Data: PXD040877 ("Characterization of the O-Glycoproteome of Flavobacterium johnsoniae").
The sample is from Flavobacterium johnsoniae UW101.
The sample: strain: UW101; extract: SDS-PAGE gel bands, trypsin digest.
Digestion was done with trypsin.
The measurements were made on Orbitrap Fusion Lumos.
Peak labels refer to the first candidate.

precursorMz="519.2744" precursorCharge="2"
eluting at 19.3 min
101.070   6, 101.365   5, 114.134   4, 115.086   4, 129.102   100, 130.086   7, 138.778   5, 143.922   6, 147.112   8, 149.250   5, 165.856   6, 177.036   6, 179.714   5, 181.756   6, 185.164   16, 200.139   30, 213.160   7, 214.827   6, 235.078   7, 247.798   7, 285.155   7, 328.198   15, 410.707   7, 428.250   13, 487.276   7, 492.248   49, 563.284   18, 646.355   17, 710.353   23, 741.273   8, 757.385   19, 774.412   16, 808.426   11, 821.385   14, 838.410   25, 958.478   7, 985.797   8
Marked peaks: immonium Q 101.070 | y1-H2O+ 129.102 | y1-NH3+ 130.086 | y1+ 147.112 | b2+ 200.139 | b3+ 328.198 | y7-H2O++ 410.707 | y4-CH4SO+ 428.250 | precursor-CH4SO++ 487.276 | y4+ 492.248 | y5+ 563.284 | y6-CH4SO+ 646.355 | y6+ 710.353 | y7-CH4SO+ 774.412 | y7-NH3+ 821.385 | y7+ 838.410
Candidate: AKQFAPM(ox)TK
Reliability: 99%
Modified residues: oxidation on M7; Elemental formula: C46H76N12O13S; Calculated mass: 1036.5376 Da; Error: -3.2 ppm; Cleavages seen: 5 of 8; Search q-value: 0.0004; Protein: Tetratricopeptide TPR_2 repeat protein (Fjoh_1065, A5FL24); Protein positions: 356-364; Species: Flavobacterium johnsoniae